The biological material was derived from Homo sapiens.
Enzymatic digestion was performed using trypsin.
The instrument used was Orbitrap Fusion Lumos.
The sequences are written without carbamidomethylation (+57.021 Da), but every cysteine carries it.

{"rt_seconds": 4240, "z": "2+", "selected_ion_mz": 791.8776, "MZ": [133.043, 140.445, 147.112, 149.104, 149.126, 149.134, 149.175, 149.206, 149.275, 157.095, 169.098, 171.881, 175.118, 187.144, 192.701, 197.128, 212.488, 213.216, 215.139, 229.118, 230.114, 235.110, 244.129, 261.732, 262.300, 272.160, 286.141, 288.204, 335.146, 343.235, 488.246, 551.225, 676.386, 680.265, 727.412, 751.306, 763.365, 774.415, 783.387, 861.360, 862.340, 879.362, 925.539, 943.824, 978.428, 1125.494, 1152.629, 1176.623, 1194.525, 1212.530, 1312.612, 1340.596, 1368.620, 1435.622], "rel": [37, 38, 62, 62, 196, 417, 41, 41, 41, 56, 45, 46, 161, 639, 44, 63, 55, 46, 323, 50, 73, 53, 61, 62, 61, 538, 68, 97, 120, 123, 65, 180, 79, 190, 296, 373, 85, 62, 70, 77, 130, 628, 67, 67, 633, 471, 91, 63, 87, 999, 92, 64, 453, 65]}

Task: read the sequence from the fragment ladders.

The precursor at m/z 791.8776, charge 2+, has a neutral mass of 1581.741 Da.

y ions, from the C-terminus, starting at water plus a proton (19.018):
y1 175.118: +156.100 = R
y2 335.146: +160.028 = C(+57.02)
y4 551.225: +216.079 = perhaps D + T, or E + S (order unknown)
y5 680.265: +129.040 = E
y6 751.306: +71.041 = A
y7 879.362: +128.056 = Q
y8 978.428: +99.066 = V
y9 1125.494: +147.066 = F
y10 1212.530: +87.036 = S
y? 1368.620: +156.090 = perhaps R, or G + V (order unknown)
What remains between the final y ion and the whole peptide (MH+)? 214.13 = perhaps L/I + T (order unknown)

b series, N-terminal residue first, counted from a proton (1.007):
b2 215.139: +214.132 = perhaps L/I + T (order unknown)
b3 272.160: +57.021 = G

From b 272.160, y 1212.530 and the neutral mass: 99.07 = V

Partial sequence: (214.132 Da)GVSFVQAE(216.079 Da)CR.

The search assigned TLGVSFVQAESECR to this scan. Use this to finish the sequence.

TL accounts for the 214.132 gap (calc. 214.132).
SE accounts for the 216.079 gap (calc. 216.075).
Peptide mass: 1581.746 Da (calculated).

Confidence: 0.99
Fragment ions: {"133.043": "imm C(cam)", "157.095": "int GV", "175.118": "y1", "187.144": "a2", "197.128": "b2-H2O", "215.139": "b2", "244.129": "int GVS", "272.160": "b3", "335.146": "y2", "551.225": "y4", "680.265": "y5", "751.306": "y6", "862.340": "y7-NH3", "879.362": "y7", "978.428": "y8", "1125.494": "y9", "1194.525": "y10-H2O", "1212.530": "y10", "1368.620": "y12"}